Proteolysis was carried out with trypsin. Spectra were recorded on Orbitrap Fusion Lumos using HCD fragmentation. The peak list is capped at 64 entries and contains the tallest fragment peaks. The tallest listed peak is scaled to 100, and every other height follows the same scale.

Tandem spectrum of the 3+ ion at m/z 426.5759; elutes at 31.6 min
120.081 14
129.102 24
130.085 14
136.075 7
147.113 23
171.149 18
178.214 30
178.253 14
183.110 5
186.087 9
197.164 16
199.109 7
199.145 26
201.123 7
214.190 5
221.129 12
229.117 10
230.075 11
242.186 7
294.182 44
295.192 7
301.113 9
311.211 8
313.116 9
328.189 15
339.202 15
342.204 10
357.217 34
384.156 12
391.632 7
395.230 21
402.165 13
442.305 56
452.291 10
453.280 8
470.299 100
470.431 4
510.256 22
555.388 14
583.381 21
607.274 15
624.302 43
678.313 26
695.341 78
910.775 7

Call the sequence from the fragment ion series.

Precursor at m/z 426.5759 and 3+, hence neutral mass 1276.706 Da.

With water plus a proton (19.018) as the starting point, the y ladder from the C-terminus reads:
y1 147.113: +128.095 = K
y2 294.182: +147.069 = F
y3 395.230: +101.048 = T
y4 510.256: +115.026 = D
y5 624.302: +114.046 = N
y6 695.341: +71.039 = A
MH+ - last y ion: 582.37 = an unread stretch

The b ions, taken from the N-terminus, build up from a proton (1.007):
b2 242.186: +241.179 = a gap consistent with K + L/I
b3 357.217: +115.031 = D
b4 470.299: +113.082 = L/I
b5 583.381: +113.082 = L/I

These singly charged ions give only part of the sequence: (241.179 Da)DLLANDTFK. Mass does not tell L from I, so L stands for either.

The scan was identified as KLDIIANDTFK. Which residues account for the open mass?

- KL: calculated 241.179, observed 241.179
The peptide's calculated mass is 1276.703 Da.

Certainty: 99%
Ions assigned: y1 = 147.113 | y2 = 294.182 | y3 = 395.230 | y4 = 510.256 | y5 = 624.302 | y6 = 695.341 | b2 = 242.186 | b3 = 357.217 | b4 = 470.299 | b5 = 583.381 | y1-H2O = 129.102 | y1-NH3 = 130.085 | y5-NH3 = 607.274 | y6-NH3 = 678.313 | b3-H2O = 339.202 | b4-H2O = 452.291 | a2 = 214.190 | a4 = 442.305 | a5 = 555.388 | int. AN = 186.087 | int. LD-CO = 201.123 | int. LD = 229.117 | int. AND = 301.113 | int. LDI = 342.204 | int. ANDT = 402.165 | imm F = 120.081